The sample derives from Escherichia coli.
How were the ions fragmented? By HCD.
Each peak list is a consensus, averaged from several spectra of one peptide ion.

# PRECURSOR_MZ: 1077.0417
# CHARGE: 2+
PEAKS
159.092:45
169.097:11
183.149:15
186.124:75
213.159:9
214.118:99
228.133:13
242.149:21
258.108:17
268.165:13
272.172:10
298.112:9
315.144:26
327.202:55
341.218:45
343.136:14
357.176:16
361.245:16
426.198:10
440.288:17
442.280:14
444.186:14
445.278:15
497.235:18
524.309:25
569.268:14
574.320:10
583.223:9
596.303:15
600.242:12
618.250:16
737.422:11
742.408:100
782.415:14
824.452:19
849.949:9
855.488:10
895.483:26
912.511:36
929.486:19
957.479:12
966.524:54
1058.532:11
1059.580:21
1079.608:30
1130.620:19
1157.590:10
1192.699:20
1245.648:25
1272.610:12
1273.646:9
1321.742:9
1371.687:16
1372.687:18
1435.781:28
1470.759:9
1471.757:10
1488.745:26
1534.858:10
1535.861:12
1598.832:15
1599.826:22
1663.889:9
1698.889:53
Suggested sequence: SSWQEVN[+0.9840]ELIAASNVYTIK
Assignment confidence: very strong, 99%
Share of listed intensity explained: 23%; Taxon: Escherichia coli
Ions assigned: imm W = 159.092, b3-H2O = 343.136, QEV internal = 357.176, y3 = 361.245, WQE internal = 444.186, y4 = 524.309, b5-H2O = 600.242, b5 = 618.250, y6 = 737.422, y7 = 824.452, y8 = 895.483, y9 = 966.524, y10 = 1079.608, y11 = 1192.699, y12 = 1321.742